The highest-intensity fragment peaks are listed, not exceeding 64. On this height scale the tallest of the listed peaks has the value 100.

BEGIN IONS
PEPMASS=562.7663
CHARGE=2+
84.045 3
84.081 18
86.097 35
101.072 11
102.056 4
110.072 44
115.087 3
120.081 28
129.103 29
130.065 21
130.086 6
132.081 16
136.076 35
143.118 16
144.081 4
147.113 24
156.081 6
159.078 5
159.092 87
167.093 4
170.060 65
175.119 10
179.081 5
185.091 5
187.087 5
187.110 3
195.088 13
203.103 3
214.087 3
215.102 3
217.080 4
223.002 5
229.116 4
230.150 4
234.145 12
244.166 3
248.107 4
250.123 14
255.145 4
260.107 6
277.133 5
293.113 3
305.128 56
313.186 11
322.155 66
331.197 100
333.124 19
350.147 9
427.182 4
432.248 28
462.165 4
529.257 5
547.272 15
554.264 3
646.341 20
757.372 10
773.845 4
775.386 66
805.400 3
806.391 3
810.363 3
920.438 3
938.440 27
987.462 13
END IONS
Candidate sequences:
- WYEVDTPSK (confidence 0.99)
Modified residues: none | Molecular formula: C52H73N11O17 | Matched intensity: 57% | Bonds covered: 8 of 8 | Observed mass: 1123.518 Da | Order not shown by the fragments: none
Fragment annotation:
331.197 → y3
159.092 → immonium W
322.155 → a2
775.386 → y7
136.076 → immonium Y
129.103 → y1-H2O
432.248 → y4
938.440 → y8
147.113 → y1
646.341 → y6
84.081 → immonium K-NH3
547.272 → y5
234.145 → y2
313.186 → y3-H2O
757.372 → y7-H2O
350.147 → b2
130.086 → y1-NH3
185.091 → internal-PS
529.257 → y5-H2O
102.056 → immonium E
229.116 → internal-EV
217.080 → internal-DT
293.113 → internal-YE
920.438 → y8-H2O
84.045 → immonium E-H2O
187.110 → internal-VD-CO
215.102 → internal-VD

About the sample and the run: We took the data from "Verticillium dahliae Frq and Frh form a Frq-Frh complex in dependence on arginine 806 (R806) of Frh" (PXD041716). The sample under study is from Verticillium dahliae JR2. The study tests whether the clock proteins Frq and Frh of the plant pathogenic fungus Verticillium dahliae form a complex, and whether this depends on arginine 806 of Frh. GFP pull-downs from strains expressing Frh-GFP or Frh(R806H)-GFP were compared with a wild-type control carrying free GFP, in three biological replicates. The sample: strain: JR2; material: mycelium; medium: simulated xylem medium; time: 2 days; extract: GFP pull-down eluate. Protein digestion was performed with trypsin. Source instrument: Q Exactive HF. Fragment peaks have been charge-reduced to 1+ wherever their charge could be determined.